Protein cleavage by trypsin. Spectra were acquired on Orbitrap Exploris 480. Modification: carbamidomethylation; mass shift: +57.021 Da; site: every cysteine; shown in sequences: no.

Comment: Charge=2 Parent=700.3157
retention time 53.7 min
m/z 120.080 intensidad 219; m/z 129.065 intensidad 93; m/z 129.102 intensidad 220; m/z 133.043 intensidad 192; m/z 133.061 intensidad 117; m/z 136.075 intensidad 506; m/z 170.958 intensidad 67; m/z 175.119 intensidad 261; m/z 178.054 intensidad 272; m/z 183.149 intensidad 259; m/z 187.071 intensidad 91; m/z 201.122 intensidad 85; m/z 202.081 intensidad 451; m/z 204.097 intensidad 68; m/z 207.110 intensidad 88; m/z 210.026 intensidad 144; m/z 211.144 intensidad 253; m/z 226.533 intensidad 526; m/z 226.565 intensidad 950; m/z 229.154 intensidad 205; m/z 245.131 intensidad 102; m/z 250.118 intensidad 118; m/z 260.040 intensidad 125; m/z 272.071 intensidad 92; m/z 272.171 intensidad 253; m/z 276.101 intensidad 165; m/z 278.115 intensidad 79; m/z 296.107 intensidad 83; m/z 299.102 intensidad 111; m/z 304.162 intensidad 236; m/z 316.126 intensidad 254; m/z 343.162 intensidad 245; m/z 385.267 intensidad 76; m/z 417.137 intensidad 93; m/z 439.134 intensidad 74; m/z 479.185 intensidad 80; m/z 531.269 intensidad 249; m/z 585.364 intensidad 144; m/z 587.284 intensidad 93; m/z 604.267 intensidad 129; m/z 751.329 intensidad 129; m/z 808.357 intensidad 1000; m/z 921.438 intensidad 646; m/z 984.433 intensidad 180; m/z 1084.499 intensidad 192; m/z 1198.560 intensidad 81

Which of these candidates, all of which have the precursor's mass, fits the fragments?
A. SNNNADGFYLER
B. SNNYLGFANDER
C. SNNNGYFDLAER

The answer is B. Series b and y, matched ions: 6 for A, 11 for B and 6 for C.

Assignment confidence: high, 99%
Peak annotations:
mz,ion
175.119,y1 +R
304.162,y2 +E
604.267,y5 +AND
751.329,y6 +F
808.357,y7 +G
921.438,y8 +L
1084.499,y9 +Y
1198.560,y10 +N
202.081,b2 +SN
316.126,b3 +N
479.185,b4 +Y
299.102,b3-NH3
250.118,NY-CO internal
278.115,NY internal
120.080,Imm-F
136.075,Imm-Y